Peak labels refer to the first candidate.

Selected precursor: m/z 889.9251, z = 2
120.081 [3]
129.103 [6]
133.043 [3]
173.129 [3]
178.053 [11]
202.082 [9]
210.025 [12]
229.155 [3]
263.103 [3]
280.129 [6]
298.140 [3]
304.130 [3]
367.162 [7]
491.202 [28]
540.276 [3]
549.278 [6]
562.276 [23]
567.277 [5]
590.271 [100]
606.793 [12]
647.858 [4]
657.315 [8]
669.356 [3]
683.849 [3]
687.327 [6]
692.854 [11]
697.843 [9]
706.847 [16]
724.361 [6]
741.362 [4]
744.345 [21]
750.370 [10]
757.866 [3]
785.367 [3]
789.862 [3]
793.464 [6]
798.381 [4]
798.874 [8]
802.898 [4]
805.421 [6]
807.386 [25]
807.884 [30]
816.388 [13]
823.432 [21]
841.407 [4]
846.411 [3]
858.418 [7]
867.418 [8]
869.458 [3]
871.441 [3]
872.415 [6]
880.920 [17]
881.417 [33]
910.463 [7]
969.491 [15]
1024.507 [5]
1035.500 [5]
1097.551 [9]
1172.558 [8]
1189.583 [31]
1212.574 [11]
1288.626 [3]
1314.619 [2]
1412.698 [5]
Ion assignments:
mz,ion
280.129,y2 +NF
367.162,y3 +S
567.277,y5 +TV
1035.500,y9
1189.583,y11 +PG
802.898,y14 2+ +C(cam)RV
846.411,y15 2+ +S
491.202,b4
590.271,b5 +V
687.327,b6 +P
744.345,b7 +G
841.407,b8 +P
969.491,b9 +K
1097.551,b10 +Q
549.278,b10 2+
1212.574,b11 +D
606.793,b11 2+
657.315,b12 2+ +T
1412.698,b13 +V
706.847,b13 2+
750.370,b14 2+ +S
807.386,b15 2+ +N
263.103,y2-NH3
1172.558,y11-NH3
540.276,b10-H2O 2+
697.843,b13-H2O 2+
741.362,b14-H2O 2+
798.381,b15-H2O 2+
798.874,b15-NH3 2+
562.276,a5
880.920,prec-H2O 2+
881.417,prec-NH3 2+
202.082,int SN
669.356,int PKQDTV
120.081,Imm-F
133.043,Imm-C(cam)
807.884,b15 2+ 13C
Suggested sequence: SSC(cam)RVPGPKQDTVSNF
Est. probability: 0.99
Mods: carbamidomethylation on C3
Formula: C74H119N23O26S
Monoisotopic mass: 1777.8417 Da
Precursor mass error: -3.4 ppm
Intensity explained: 75%
Cleavages seen: 14 of 15
Protein's organism: Homo sapiens

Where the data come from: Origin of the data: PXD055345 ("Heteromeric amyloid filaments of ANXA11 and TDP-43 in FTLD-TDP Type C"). The sample was taken from Homo sapiens. The sample: material: prefrontal cortex, sarkosyl-insoluble filament extract; clinical group: FTLD-TDP type C; extract: sarkosyl-insoluble, chymotrypsin digest; fraction: 2. The proteins underwent chymotrypsin digestion. Instrument: Q Exactive Plus; fragmentation: HCD.